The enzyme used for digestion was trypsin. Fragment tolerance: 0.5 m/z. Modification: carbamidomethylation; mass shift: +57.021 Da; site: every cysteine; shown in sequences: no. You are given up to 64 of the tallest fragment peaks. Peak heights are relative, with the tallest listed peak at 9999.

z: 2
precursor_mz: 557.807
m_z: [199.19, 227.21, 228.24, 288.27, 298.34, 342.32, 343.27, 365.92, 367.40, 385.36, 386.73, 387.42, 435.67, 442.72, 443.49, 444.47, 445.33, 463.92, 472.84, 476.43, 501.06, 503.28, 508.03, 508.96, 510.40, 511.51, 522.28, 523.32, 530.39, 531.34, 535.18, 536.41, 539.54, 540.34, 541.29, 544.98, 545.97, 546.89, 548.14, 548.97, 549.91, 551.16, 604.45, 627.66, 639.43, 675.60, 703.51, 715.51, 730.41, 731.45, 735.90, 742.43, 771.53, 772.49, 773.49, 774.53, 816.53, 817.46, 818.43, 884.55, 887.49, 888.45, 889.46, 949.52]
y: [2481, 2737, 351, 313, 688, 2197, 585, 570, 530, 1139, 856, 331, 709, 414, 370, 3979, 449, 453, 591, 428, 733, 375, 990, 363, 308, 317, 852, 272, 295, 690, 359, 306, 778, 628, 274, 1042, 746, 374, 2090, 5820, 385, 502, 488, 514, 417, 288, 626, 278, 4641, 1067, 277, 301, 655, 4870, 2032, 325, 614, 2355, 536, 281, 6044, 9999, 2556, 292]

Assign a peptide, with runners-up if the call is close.
LLASPSEELR
Est. probability: 99%

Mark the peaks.
888.45 → y8
548.97 → prec-H2O(2+)
730.41 → y6
227.21 → b2
889.46 → y8 13C
199.19 → a2
817.46 → y7
385.36 → b4
731.45 → y6 13C
298.34 → b3
818.43 → y7 13C
288.27 → y2

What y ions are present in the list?
y2, y6, y7 and y8.

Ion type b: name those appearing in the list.
b2, b3 and b4.

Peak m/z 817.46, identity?
m/z 817.46 = y7; the last 7 residues (SPSEELR), charge 1+.